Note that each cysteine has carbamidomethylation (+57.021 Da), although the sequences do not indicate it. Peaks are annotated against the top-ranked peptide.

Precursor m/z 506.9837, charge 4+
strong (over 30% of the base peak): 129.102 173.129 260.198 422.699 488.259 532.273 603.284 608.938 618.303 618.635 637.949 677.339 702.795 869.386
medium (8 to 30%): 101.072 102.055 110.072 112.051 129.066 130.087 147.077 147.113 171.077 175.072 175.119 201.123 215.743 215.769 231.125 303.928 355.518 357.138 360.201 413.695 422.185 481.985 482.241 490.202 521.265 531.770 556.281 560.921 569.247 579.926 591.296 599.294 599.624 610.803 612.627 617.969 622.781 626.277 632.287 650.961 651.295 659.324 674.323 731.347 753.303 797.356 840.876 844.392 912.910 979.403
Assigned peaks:
ion	m/z
y1	147.113
y2	260.198
y5	591.296
y10^2	610.803
y13^2	797.356
y14^2	840.876
y14^3	560.921
y15^2	869.386
y15^3	579.926
y16^2	912.910
y16^3	608.938
y17^3	637.949
b2	201.123
y1-18	129.102
y1-17	130.087
b12-18^2	651.295
a2	173.129
imm. E	102.055
Top candidate: LSSGSEEDKKEEDSDEIK
Certainty: high
Alternative assignments: none
Theoretical neutral mass: 2023.9070 Da | Matched intensity: 30% | Backbone bonds with an ion: 9 of 17 | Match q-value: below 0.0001 | Taxon: Mus musculus | Observed mass: 2023.906 Da | Residues whose order the peaks leave open: E6-D8, K9-D13, S14-E16

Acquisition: The sample material stems from Mus musculus. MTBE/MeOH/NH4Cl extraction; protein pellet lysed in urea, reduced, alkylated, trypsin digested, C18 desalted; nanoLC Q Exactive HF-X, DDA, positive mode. Sample details: genotype: wild type; health: healthy. Proteins were digested with trypsin. Which instrument and fragmentation? Q Exactive HF-X and HCD.